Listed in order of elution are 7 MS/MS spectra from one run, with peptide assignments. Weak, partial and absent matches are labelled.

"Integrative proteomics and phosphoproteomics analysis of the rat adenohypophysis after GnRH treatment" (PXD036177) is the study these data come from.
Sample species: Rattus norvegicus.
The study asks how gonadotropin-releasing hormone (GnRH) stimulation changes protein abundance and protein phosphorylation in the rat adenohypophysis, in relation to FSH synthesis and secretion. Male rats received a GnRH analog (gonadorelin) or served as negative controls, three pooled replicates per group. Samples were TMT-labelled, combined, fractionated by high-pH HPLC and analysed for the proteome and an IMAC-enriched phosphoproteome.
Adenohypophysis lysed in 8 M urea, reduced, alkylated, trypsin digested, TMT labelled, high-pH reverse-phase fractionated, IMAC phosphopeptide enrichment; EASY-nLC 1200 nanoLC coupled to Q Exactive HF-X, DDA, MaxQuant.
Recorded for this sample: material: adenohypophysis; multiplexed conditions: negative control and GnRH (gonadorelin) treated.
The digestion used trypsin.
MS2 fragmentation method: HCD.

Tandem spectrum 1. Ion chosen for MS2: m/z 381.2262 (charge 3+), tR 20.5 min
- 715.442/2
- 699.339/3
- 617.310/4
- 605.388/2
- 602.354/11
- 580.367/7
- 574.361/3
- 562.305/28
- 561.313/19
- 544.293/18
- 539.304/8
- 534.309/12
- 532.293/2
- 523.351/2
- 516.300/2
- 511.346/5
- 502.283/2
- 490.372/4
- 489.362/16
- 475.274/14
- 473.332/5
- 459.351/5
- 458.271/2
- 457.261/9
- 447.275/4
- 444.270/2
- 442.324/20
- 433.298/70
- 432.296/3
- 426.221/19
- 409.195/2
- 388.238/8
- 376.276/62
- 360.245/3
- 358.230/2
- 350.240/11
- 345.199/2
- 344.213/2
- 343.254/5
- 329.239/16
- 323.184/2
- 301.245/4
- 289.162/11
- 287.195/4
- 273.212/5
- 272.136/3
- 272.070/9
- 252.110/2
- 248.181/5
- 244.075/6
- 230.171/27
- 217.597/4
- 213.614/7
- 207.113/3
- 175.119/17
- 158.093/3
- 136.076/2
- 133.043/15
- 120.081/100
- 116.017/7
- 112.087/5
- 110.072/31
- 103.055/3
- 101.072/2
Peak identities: 110.072 = imm H; 112.087 = imm R-NH3; 133.043 = imm C(cam); 158.093 = y1-NH3; 175.119 = y1; 213.614 = y3^2; 230.171 = tag ion; 272.136 = y2-NH3; 289.162 = y2; 301.245 = a1; 329.239 = b1; 409.195 = y3-NH3; 426.221 = y3; 442.324 = b2; 539.304 = y4; 574.361 = a3; 602.354 = b3; 699.339 = y5; 715.442 = b4
Peptide: (+229.16)-VLC(+57.02)LHNR at M+1, probability 90%
Calculated mass: 1139.6436 Da
Backbone bonds with an ion: 6 of 6
Order not fixed by the main ion series: none

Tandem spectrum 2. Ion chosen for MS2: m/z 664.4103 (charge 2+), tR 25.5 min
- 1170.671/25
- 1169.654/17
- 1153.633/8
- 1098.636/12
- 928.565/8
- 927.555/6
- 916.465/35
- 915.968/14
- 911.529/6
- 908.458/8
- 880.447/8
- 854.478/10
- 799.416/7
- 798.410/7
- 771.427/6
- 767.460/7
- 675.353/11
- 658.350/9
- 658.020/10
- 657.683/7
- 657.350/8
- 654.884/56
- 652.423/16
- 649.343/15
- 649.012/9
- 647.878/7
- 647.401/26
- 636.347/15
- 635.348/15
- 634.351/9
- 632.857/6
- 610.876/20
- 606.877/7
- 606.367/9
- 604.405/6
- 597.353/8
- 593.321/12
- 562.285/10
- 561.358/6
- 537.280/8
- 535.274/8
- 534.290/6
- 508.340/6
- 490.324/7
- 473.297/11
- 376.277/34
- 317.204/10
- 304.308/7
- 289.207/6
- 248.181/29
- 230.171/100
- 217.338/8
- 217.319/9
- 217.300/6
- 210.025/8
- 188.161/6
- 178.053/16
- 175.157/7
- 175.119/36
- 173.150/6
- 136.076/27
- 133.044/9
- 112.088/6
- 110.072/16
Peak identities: 230.171 = tag ion; 376.277 = y1; 473.297 = y2-NH3; 490.324 = y2; 561.358 = y3; 597.353 = b4; 767.460 = b6; 927.555 = y7-NH3
Peptide: (+229.16)-PGVNAVANK(+229.16), probability 65%

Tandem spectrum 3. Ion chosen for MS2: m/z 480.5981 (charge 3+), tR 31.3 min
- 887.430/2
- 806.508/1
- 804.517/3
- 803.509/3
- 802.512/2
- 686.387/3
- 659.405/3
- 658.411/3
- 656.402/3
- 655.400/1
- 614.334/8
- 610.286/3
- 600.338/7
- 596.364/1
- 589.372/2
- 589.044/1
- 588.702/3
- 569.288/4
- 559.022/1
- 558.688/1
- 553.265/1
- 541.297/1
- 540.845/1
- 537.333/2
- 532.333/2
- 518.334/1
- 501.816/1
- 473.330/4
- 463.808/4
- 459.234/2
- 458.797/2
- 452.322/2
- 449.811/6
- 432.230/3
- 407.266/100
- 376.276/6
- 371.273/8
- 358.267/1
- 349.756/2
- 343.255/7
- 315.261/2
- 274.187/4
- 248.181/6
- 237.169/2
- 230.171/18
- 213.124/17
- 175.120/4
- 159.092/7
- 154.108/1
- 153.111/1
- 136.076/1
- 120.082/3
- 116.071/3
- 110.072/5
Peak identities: 116.071 = y1; 136.076 = imm Y; 213.124 = y2; 230.171 = tag ion; 553.265 = b2; 610.286 = b3; 614.334 = b6^2
Peptide: (+229.16)-YC(+57.02)GPYK(+229.16)PP, probability 45%

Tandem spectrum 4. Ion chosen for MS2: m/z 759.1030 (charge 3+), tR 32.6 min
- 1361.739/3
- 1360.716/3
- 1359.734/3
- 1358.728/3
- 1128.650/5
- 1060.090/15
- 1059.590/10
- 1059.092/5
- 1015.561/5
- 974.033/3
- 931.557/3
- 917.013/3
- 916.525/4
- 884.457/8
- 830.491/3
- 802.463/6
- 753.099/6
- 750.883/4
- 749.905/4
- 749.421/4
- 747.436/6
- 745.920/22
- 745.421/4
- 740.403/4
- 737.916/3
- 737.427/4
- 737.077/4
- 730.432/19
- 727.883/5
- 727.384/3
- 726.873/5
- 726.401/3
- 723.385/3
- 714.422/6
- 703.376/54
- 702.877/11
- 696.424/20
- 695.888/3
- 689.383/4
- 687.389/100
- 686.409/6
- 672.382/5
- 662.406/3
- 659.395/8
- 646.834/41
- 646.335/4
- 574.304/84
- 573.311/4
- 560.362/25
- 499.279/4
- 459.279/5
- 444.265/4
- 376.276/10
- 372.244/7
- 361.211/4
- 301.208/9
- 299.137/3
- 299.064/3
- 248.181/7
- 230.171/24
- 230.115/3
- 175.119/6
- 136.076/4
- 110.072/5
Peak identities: none made
Peptide: unknown

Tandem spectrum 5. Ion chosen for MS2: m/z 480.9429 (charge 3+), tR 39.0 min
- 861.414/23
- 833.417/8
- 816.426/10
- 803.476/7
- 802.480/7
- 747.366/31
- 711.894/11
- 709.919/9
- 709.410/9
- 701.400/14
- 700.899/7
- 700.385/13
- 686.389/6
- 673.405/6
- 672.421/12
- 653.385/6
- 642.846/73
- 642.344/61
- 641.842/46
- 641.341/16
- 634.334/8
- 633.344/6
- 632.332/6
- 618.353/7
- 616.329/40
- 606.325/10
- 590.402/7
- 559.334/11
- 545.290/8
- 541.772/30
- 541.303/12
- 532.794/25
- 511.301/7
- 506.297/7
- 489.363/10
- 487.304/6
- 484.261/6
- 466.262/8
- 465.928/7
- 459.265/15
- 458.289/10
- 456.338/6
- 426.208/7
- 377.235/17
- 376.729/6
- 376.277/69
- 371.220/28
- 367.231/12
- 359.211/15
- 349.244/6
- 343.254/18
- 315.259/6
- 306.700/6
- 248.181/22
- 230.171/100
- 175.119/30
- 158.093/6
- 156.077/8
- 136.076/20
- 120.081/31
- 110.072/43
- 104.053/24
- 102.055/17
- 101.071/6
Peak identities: 102.055 = imm E; 120.081 = imm F; 230.171 = tag ion; 349.244 = a1; 371.220 = y4^2; 376.277 = y1; 377.235 = b1; 484.261 = y6^2; 489.363 = y2; 532.794 = y7^2; 590.402 = y3; 700.385 = b4; 833.417 = b5-H2O
Peptide: (+229.16)-FPPEETLK(+229.16) and a sodium ion in place of a proton (+21.982 Da), position not fixed by the fragments, probability 90%

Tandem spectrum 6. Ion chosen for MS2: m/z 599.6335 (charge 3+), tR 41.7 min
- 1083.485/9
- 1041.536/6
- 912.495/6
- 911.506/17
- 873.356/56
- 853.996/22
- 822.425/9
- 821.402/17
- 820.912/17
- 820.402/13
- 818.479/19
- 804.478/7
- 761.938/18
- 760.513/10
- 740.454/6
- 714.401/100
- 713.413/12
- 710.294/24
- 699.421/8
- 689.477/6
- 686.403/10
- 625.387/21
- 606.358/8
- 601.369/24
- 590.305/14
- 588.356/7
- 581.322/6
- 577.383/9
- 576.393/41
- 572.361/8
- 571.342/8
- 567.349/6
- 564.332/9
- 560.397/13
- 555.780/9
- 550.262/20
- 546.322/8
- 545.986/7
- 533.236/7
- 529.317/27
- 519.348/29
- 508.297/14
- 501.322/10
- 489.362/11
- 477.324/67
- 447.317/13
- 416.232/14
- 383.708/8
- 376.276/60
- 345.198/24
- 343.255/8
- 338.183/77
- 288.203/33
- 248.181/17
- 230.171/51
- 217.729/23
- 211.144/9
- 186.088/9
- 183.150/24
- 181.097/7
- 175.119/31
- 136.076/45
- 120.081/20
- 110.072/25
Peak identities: 136.076 = imm Y; 175.119 = y1; 230.171 = tag ion; 338.183 = y2; 345.198 = b1; 416.232 = b2; 501.322 = a3; 529.317 = b3; 533.236 = y4-NH3; 550.262 = y4; 686.403 = a5; 710.294 = y5; 714.401 = b5; 873.356 = y6; 1083.485 = y8
Peptide: (+229.16)-N(+0.98)ALANPLYC(+57.02)PDYR, probability 99%
Calculated mass: 1795.8766 Da
Backbone bonds with an ion: 9 of 12
Order not fixed by the main ion series: A4-N5, P6-L7, P10-D11

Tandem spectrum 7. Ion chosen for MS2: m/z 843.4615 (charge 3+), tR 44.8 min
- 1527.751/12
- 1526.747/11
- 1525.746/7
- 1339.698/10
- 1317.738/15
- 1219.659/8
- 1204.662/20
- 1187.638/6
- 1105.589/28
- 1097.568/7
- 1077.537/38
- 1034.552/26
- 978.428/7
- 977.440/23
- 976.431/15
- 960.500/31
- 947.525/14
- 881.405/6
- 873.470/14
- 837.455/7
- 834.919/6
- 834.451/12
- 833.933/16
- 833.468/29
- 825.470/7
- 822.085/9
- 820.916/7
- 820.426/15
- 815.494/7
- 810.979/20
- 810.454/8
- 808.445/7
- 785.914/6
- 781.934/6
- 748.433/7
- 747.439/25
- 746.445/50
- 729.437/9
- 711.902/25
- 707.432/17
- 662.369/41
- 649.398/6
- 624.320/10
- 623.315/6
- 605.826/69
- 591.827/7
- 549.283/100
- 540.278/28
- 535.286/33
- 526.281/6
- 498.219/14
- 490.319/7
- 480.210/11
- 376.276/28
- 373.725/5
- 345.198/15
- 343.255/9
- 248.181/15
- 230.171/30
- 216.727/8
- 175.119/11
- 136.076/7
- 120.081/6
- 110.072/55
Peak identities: 110.072 = imm H; 120.081 = imm F; 230.171 = tag ion; 373.725 = y4^2; 376.276 = y1; 490.319 = b2; 540.278 = b8-H2O^2; 549.283 = b8^2; 605.826 = b9^2; 649.398 = y3; 662.369 = b10^2; 711.902 = b11^2; 746.445 = y4; 781.934 = b13-H2O^2; 833.468 = y5; 837.455 = precursor-NH3^3; 873.470 = b6; 947.525 = y6; 960.500 = b7; 1034.552 = y7; 1097.568 = b8; 1105.589 = y8; 1187.638 = y9-NH3; 1204.662 = y9; 1317.738 = y10
Peptide: (+229.16)-FLGPNDSHIIVASNSPC(+57.02)LK(+229.16) at M+1, probability 90%
Calculated mass: 2526.3670 Da
Backbone bonds with an ion: 13 of 18
Order not fixed by the main ion series: F1-L2, G3-D6, C17-L18